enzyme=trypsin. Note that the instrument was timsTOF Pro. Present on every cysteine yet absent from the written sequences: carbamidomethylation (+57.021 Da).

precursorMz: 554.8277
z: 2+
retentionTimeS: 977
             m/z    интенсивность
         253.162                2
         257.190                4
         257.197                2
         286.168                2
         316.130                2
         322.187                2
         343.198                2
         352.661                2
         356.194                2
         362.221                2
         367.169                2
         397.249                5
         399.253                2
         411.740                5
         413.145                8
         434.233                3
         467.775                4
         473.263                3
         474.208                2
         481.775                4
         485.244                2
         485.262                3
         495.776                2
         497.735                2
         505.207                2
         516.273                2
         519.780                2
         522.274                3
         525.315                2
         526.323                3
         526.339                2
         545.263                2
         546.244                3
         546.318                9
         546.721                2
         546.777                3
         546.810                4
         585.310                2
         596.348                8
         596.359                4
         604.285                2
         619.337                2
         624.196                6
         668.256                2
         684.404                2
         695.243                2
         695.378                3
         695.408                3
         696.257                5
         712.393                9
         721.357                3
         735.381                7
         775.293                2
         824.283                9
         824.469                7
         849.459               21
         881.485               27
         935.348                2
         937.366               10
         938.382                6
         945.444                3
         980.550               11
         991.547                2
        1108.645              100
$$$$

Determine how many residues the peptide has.
The peptide is 11 residues long.

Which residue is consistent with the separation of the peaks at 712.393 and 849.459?
Gap: 137.066 | Match: histidine (H) | Residue mass: 137.059

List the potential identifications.
KVGEVAGAHLK
Match confidence: almost certain

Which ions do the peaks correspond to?
prec 1108.645; y9 881.485; b9 849.459; y10 980.550; b8 712.393; prec-NH3 2+ 546.318; y6 596.348; y8 824.469; y3 397.249; b10 2+ 481.775; y7 695.408; b8-NH3 695.378; b10-NH3 2+ 473.263; a8 684.404; y5 525.315; a3 257.197; int(AHL) 322.187

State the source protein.
NAD-dependent benzaldehyde dehydrogenase II (CCNA_02480, A0A0H3C9W2), residues 239 to 249.